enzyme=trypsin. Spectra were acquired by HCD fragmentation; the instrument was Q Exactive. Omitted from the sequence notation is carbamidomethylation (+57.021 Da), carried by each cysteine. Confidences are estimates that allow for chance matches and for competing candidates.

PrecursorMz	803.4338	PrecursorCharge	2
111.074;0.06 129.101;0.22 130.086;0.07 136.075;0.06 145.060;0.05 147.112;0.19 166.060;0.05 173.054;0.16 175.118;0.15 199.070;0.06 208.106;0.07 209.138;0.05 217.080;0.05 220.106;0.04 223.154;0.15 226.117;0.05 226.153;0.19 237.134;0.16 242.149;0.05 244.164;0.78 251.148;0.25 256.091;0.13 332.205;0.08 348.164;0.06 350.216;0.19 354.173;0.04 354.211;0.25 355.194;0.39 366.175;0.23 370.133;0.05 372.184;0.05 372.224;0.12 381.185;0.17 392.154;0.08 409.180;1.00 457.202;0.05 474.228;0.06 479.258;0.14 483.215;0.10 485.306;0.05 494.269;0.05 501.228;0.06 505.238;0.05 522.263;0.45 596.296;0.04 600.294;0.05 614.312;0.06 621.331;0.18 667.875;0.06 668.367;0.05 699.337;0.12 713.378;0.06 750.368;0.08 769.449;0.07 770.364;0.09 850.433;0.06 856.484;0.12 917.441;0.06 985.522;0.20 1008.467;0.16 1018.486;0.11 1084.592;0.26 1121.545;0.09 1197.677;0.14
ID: unidentified